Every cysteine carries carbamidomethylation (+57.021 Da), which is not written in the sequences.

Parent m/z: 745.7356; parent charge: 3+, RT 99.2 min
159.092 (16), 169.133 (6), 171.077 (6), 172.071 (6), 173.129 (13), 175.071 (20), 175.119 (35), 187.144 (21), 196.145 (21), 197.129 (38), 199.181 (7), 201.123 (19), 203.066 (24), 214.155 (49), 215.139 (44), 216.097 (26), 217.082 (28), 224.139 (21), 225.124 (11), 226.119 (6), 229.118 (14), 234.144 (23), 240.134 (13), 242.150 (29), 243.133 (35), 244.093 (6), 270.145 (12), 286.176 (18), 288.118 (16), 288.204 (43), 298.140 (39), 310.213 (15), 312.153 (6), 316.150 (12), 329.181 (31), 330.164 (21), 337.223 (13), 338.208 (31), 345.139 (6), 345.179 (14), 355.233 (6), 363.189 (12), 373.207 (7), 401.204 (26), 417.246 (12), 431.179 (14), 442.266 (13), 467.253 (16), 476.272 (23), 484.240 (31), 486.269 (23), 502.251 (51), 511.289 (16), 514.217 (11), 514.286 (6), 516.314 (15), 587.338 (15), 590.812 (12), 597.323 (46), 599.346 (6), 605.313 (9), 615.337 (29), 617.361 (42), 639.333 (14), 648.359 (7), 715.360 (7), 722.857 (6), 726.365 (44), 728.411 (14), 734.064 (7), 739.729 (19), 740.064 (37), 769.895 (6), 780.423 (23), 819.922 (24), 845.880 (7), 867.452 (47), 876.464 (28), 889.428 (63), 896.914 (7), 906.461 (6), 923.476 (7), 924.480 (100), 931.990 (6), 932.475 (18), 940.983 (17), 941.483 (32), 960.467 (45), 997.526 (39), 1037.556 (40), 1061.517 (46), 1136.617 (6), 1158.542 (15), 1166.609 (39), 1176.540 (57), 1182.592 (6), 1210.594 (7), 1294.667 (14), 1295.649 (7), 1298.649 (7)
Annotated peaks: [(175.119, "y1 +R"), (288.204, "y2 +I"), (417.246, "y3 +E"), (516.314, "y4 +V"), (617.361, "y5 +T"), (780.423, "y6 +Y"), (867.452, "y7 +S"), (924.480, "y8 +G"), (1037.556, "y9 +L"), (1166.609, "y10 +E"), (819.922, "y14 2+"), (876.464, "y15 2+ +L"), (940.983, "y16 2+ +E"), (997.526, "y17 2+ +L"), (242.150, "b2 +QL"), (355.233, "b3 +L"), (599.346, "y5-H2O"), (906.461, "y8-H2O"), (932.475, "y16-NH3 2+"), (224.139, "b2-H2O"), (225.124, "b2-NH3"), (337.223, "b3-H2O"), (338.208, "b3-NH3"), (467.253, "b4-NH3"), (923.476, "b8-H2O"), (590.812, "b10-H2O 2+"), (214.155, "a2"), (739.729, "precursor-H2O 3+"), (740.064, "precursor-NH3 3+"), (312.153, "internal TVE-H2O"), (329.181, "internal LTN"), (330.164, "internal TVE"), (345.139, "internal TNE"), (941.483, "y16 2+ isotope")]
Top hit: QLLELTNEKELGSYTVEIR
Reliability: very strong
Modifications: none | Elemental formula: C98H163N25O34 | Mass error: +2.5 ppm | Cleavages seen: 14 of 18 | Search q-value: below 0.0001 | Protein's organism: Nematostella vectensis | Measured neutral mass: 2234.185 Da

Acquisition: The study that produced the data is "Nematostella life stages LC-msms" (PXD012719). The sample derives from Nematostella vectensis. Proteolysis: trypsin. Recorded with HCD fragmentation (instrument: Q Exactive).